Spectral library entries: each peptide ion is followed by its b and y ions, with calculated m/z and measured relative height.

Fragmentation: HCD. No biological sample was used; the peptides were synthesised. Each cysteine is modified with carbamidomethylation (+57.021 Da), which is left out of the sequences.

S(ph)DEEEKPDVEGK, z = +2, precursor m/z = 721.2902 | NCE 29
[147.11,15](y1)  [204.13,61](y2)  [333.18,23](y3)  [412.08,8](b3)  [432.25,32](y4)
[515.76,13](y9²⁺)  [541.12,6](b4)  [580.28,50](y10²⁺)  [637.79,21](y11²⁺)  [644.33,100](y6)
[670.16,4](b5)  [772.42,33](y7)  [901.46,32](y8)  [1010.34,7](b8)  [1030.51,29](y9)
[1109.40,5](b9)  [1238.45,8](b10)  [1295.47,3](b11)

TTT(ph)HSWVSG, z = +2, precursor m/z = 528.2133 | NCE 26
[163.07,100](y2)  [203.10,6](b2)  [262.14,4](y3)  [397.65,7](b6²⁺)  [447.18,8](b7²⁺)
[490.70,18](b8²⁺)  [608.21,6](b5)  [794.29,38](b6)  [893.36,67](b7)

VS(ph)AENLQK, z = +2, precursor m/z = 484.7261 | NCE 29
[147.11,100](y1)  [267.07,28](b2)  [275.17,62](y2)  [388.26,36](y3)  [435.19,26](y7²⁺)
[502.30,68](y4)  [631.34,74](y5)  [702.38,91](y6)  [869.38,72](y7)

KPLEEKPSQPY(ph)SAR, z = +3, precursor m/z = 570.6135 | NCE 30
[175.12,7](y1)  [226.15,10](b2)  [333.19,3](y3)  [337.14,34](y5²⁺)  [339.24,4](b3)
[401.17,2](y6²⁺)  [411.74,1](b7²⁺)  [455.26,2](b8²⁺)  [468.28,3](b4)  [493.21,14](y8²⁺)
[519.28,6](b9²⁺)  [557.26,9](y9²⁺)  [576.22,4](y4)  [597.32,24](b5)  [621.78,6](y10²⁺)
[673.27,91](y5)  [686.30,15](y11²⁺)  [725.42,7](b6)  [742.84,44](y12²⁺)  [768.36,1](b13²⁺)
[791.37,100](y13²⁺)  [888.36,8](y7)  [985.41,53](y8)  [1037.56,4](b9)  [1113.51,3](y9)
[1242.55,2](y10)

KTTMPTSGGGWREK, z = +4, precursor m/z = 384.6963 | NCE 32
[147.11,40](y1)  [230.15,23](b2)  [276.16,8](y2)  [309.67,9](y4²⁺)  [331.20,37](b3)
[338.18,33](y5²⁺)  [358.85,7](y10³⁺)  [366.69,47](y6²⁺)  [395.20,100](y7²⁺)  [432.26,27](y3)
[438.72,83](y8²⁺)  [462.24,56](b4)  [489.24,20](y9²⁺)  [537.77,19](y10²⁺)  [618.34,19](y4)
[660.34,5](b6)  [675.36,40](y5)  [732.38,67](y6)  [789.40,85](y7)  [876.43,61](y8)
[977.48,28](y9)

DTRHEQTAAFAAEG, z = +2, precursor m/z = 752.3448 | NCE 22
[205.08,4](y2)  [276.12,6](y3)  [347.16,7](y4)  [373.18,2](b3)  [434.70,2](b7²⁺)
[470.22,5](b8²⁺)  [494.22,8](y5)  [505.74,31](b9²⁺)  [510.24,1](b4)  [579.27,42](b10²⁺)
[614.79,100](b11²⁺)  [636.30,4](y7)  [639.28,3](b5)  [650.31,76](b12²⁺)  [694.83,4](y13²⁺)
[714.83,95](b13²⁺)  [767.34,4](b6)  [865.41,1](y9)  [868.39,4](b7)  [939.43,6](b8)
[1010.47,17](b9)  [1157.53,11](b10)  [1228.57,6](b11)  [1299.61,6](b12)

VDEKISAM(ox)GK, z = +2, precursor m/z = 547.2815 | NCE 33
[147.11,31](y1)  [204.13,35](y2)  [215.10,44](b2)  [344.15,13](b3)  [351.17,18](y3)
[375.71,22](y7²⁺)  [422.21,19](y4)  [440.23,46](y8²⁺)  [497.75,51](y9²⁺)  [509.24,86](y5)
[585.32,19](b5)  [622.32,100](y6)  [750.42,30](y7)  [879.46,22](y8)  [994.49,19](y9)

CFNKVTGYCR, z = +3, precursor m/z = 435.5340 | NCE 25
[175.12,10](y1)  [249.61,7](y3²⁺)  [275.63,1](b4²⁺)  [278.12,5](y4²⁺)  [308.11,12](b2)
[325.16,6](b5²⁺)  [328.64,18](y5²⁺)  [335.15,22](y2)  [375.68,10](b6²⁺)  [378.18,1](y6²⁺)
[404.19,3](b7²⁺)  [422.15,11](b3)  [442.23,5](y7²⁺)  [498.21,22](y3)  [499.25,27](y8²⁺)
[550.24,21](b4)  [555.23,98](y4)  [572.78,21](y9²⁺)  [649.31,13](b5)  [656.28,100](y5)
[750.36,2](b6)  [755.35,13](y6)  [807.38,2](b7)  [883.45,1](y7)

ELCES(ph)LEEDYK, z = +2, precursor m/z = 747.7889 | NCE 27
[147.11,23](y1)  [243.13,22](b2)  [310.18,62](y2)  [403.16,17](b3)  [425.20,34](y3)
[554.25,44](y4)  [626.73,100](y9²⁺)  [683.29,68](y5)  [796.37,25](y6)  [963.37,44](y7)
[1092.41,16](y8)  [1185.40,6](b9)  [1252.44,21](y9)

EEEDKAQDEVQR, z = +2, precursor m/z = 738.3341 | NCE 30
[175.12,14](y1)  [259.09,13](b2)  [303.18,9](y2)  [388.14,5](b3)  [402.25,12](y3)
[487.26,29](y8²⁺)  [503.16,6](b4)  [531.29,34](y4)  [544.77,31](y9²⁺)  [609.29,32](y10²⁺)
[631.26,7](b5)  [646.32,28](y5)  [673.81,17](y11²⁺)  [702.29,12](b6)  [774.37,50](y6)
[830.35,5](b7)  [845.41,100](y7)  [945.38,12](b8)  [973.51,23](y8)  [1074.42,3](b9)
[1088.53,17](y9)  [1173.49,3](b10)  [1217.58,10](y10)  [1301.55,3](b11)

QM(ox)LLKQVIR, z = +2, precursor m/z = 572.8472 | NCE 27
[175.12,54](y1)  [276.10,46](b2)  [288.20,15](y2)  [322.22,8](y5²⁺)  [387.27,23](y3)
[389.19,23](b3)  [435.30,23](y7²⁺)  [502.27,8](b4)  [508.82,31](y8²⁺)  [515.33,85](y4)
[643.42,100](y5)  [756.51,62](y6)  [869.59,92](y7)